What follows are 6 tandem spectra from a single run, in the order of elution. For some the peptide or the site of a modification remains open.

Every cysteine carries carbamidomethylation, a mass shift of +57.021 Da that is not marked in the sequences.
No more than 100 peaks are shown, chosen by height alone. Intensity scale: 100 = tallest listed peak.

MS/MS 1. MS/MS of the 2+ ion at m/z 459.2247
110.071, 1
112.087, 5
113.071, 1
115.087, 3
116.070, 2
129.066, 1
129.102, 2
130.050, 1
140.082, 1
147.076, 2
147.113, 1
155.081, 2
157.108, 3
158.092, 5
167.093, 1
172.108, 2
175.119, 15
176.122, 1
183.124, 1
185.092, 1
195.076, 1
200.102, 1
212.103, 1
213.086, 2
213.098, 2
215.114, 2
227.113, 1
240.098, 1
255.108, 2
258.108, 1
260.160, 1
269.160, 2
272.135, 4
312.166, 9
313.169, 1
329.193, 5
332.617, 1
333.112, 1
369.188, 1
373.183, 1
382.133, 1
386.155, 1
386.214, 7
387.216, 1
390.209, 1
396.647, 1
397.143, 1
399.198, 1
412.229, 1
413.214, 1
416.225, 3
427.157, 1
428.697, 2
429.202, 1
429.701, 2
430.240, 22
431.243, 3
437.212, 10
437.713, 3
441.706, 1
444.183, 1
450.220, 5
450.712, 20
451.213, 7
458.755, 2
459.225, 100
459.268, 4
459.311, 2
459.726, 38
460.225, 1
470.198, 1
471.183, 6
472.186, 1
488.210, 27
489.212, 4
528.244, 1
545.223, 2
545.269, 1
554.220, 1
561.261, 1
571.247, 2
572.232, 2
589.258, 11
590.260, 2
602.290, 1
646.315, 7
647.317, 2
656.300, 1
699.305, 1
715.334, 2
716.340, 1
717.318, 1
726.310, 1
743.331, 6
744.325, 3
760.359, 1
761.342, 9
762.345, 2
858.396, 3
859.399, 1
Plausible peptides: no reliable match

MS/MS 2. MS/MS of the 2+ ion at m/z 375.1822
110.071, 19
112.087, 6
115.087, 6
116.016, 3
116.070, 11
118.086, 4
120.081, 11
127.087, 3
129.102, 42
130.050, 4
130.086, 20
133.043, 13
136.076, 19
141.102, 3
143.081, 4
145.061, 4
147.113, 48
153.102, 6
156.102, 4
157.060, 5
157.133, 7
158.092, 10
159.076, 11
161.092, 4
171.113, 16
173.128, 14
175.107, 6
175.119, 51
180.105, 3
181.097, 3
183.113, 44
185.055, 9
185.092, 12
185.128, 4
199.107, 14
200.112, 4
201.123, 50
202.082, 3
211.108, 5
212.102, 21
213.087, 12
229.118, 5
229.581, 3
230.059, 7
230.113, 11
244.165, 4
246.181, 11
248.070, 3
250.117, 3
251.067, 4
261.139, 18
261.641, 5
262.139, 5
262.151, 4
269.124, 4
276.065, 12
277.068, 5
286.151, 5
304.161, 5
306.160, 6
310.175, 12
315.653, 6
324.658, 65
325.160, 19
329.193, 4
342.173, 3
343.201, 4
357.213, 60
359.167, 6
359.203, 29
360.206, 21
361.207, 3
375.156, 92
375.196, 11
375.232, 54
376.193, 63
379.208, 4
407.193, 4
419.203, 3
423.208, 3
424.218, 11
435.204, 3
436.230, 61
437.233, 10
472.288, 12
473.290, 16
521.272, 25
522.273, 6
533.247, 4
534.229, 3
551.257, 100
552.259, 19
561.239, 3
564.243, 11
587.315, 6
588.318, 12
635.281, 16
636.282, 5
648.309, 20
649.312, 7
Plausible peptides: {"TPDGGFR": 0.85}
Molecular formula: C32H48N10O11
Protein's organism: Bos taurus
Order taken from the database: G5-F6
Fragment ions:
175.12 y1
379.21 y3
436.23 y4
551.26 y5
648.31 y6
324.66 y6 2+
199.11 b2
158.09 y1-NH3
419.20 y4-NH3
533.25 y5-H2O
534.23 y5-NH3
315.65 y6-H2O 2+
181.10 b2-H2O
171.11 a2
112.09 R-NH3 immonium
120.08 F immonium
200.11 b2 iso1
325.16 y6 2+ iso1
437.23 y4 iso1
552.26 y5 iso1
649.31 y6 iso1

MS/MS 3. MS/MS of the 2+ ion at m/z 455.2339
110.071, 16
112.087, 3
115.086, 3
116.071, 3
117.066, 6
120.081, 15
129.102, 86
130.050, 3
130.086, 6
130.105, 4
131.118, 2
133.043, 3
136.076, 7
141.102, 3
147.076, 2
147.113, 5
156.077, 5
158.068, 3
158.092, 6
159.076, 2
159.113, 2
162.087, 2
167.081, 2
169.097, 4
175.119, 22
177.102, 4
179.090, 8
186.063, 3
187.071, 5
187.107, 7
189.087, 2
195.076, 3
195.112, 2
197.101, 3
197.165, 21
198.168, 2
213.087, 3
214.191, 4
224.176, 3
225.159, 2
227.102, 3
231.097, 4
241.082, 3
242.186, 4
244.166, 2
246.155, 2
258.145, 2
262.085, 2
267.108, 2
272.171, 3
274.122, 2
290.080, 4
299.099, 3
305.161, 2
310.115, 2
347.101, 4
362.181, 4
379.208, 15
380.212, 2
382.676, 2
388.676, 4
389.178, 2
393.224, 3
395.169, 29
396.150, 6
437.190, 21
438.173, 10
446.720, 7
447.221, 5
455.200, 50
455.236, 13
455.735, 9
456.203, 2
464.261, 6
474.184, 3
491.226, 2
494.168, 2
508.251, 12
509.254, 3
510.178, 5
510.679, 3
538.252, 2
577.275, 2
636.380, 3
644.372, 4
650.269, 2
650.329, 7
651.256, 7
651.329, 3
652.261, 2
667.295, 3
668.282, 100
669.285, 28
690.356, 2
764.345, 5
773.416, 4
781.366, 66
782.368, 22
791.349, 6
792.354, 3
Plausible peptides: {"KICEGFR": 0.90}
Molecular formula: C39H64N12O11S
Protein's organism: Bos taurus
Order taken from the database: G5-F6
Fragment ions:
175.12 y1
379.21 y3
508.25 y4
668.28 y5
781.37 y6
242.19 b2
158.09 y1-NH3
305.16 y2-NH3
362.18 y3-NH3
491.23 y4-NH3
650.27 y5-H2O
651.26 y5-NH3
764.35 y6-NH3
382.68 y6-NH3 2+
224.18 b2-H2O
225.16 b2-NH3
214.19 a2
446.72 precursor-NH3 2+
455.24 precursor 2+
159.08 int EG-CO
187.07 int EG
262.09 int CE-CO
274.12 int IC
290.08 int CE
347.10 int CEG
494.17 int CEGF
112.09 R-NH3 immonium
120.08 F immonium
133.04 C(cam) immonium
380.21 y3 iso1
447.22 precursor-NH3 2+ iso1
455.74 precursor 2+ iso1
509.25 y4 iso1
652.26 y5-NH3 iso1
669.29 y5 iso1
782.37 y6 iso1

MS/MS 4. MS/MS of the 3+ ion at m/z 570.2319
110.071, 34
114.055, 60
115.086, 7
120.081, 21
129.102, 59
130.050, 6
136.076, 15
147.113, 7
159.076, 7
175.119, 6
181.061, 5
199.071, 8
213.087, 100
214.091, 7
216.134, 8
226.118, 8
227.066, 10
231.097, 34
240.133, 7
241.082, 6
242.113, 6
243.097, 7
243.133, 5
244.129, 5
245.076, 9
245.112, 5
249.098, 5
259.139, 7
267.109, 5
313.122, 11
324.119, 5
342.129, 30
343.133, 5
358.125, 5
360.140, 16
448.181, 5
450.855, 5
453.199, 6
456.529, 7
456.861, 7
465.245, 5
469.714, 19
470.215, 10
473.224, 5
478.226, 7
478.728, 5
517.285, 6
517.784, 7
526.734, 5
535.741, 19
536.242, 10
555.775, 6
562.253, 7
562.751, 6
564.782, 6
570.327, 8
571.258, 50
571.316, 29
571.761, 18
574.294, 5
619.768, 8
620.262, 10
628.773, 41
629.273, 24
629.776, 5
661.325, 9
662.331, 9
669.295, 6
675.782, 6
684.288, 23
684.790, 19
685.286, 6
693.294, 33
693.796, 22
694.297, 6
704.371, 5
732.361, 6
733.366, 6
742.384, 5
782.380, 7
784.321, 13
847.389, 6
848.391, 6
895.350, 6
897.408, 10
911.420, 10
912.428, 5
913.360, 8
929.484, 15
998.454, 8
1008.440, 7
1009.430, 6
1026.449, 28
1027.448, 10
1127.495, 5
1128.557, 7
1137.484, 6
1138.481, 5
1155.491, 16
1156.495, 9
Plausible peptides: no reliable match

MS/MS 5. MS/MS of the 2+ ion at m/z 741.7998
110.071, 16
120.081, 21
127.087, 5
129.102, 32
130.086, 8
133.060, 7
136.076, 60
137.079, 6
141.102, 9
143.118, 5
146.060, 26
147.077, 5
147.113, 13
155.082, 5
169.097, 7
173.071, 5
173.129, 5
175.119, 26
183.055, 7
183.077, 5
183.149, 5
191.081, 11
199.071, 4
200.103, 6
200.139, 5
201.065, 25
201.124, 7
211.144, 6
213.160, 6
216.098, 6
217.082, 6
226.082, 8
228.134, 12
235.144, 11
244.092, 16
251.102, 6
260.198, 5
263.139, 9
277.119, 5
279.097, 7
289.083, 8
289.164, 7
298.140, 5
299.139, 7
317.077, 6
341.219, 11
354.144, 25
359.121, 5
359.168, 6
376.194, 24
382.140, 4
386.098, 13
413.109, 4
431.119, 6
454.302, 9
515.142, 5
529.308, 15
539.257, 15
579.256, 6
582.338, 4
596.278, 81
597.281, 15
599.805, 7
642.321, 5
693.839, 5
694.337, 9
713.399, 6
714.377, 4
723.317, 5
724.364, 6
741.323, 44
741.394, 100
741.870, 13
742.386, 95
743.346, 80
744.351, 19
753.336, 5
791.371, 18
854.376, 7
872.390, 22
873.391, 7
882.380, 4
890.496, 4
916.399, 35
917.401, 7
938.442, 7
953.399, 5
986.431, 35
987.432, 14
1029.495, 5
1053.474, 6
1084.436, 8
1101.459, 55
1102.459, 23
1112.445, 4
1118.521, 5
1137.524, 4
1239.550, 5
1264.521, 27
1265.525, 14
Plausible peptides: unidentified

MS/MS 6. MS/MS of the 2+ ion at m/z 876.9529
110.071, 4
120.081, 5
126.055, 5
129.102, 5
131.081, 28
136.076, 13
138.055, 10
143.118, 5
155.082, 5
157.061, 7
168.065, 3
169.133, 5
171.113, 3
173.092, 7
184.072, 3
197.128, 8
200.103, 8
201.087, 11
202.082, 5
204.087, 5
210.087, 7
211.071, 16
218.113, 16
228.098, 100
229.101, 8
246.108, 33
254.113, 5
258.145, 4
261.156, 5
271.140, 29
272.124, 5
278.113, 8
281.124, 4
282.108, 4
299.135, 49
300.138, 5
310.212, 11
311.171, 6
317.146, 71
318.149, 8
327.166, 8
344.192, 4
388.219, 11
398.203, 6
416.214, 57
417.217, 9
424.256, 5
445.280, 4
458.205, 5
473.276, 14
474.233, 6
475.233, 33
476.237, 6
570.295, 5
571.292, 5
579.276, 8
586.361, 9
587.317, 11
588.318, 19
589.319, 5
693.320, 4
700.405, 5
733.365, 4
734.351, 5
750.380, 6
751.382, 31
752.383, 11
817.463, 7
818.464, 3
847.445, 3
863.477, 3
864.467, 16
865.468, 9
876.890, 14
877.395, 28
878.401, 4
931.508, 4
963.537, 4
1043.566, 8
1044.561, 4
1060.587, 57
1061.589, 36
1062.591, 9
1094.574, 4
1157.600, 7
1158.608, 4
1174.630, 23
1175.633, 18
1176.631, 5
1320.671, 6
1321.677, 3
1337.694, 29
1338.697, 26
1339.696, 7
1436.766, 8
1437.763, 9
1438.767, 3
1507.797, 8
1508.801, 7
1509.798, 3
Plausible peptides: unknown

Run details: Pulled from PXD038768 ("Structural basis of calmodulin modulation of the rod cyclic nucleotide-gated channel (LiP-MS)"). The sample analysed here came from Bos taurus. Sample details: material: rod outer segment membranes. The enzyme used for digestion was trypsin. MS/MS on Orbitrap Exploris 480, fragmentation by HCD.